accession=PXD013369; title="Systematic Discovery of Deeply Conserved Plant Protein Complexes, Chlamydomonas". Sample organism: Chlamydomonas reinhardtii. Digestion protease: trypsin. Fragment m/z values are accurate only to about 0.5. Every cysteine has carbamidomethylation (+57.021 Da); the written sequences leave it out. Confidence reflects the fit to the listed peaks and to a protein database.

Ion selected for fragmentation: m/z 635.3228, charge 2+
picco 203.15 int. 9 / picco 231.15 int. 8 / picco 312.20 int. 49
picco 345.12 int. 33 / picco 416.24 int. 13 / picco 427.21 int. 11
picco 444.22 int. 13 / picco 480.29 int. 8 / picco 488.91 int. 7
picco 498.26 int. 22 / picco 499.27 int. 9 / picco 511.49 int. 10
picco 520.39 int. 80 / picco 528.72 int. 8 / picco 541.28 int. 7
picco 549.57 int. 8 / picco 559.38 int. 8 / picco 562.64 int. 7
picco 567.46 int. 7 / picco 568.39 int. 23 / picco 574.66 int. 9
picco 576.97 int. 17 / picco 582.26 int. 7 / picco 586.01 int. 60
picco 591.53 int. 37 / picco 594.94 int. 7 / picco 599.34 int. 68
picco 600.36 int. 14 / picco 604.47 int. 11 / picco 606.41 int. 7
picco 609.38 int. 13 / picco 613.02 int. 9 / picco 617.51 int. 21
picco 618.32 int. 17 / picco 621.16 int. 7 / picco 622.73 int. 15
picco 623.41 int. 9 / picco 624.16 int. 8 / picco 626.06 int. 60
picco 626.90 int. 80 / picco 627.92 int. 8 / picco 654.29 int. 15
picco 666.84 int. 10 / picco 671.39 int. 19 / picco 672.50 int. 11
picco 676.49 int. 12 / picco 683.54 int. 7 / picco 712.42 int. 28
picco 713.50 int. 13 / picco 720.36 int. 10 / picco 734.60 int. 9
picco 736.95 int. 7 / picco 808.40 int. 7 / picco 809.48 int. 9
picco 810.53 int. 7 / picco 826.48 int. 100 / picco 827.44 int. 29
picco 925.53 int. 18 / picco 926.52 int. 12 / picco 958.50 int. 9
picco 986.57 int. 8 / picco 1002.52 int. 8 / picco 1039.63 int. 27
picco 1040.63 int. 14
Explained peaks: a2+ (203.15) | b2+ (231.15) | y2+ (312.20) | b3+ (345.12) | a4+ (416.24) | y3+ or b4-NH3+ (427.21) | b4+ (444.22) | y4-H2O+ (480.29) | y4+ (498.26) | y4+ iso1 (499.27) | y9++ (520.39) | b5-NH3+ (541.28) | y5-NH3+ (582.26) | y10++ (586.01) | y5+ (599.34) | y5+ iso1 (600.36) | precursor-H2O++ (626.06) | b6-NH3+ (654.29) | b6+ (671.39) | y6+ (712.42) | y6+ iso1 (713.50) | y7-H2O+ (808.40) | y7+ (826.48) | y7+ iso1 (827.44) | y8+ (925.53) | y8+ iso1 (926.52) | b9+ (958.50) | y9+ (1039.63) | y9+ iso1 (1040.63)
Likeliest peptide: VMNVNLTADHR (prob. 0.99)
Chemical formula: C52H88N18O17S | Explained intensity: 63% | Bonds covered: 8 of 10 | Species: Chlamydomonas reinhardtii | Measured neutral mass: 1268.631 Da | Order not shown by the fragments: A8-D9, H10-R11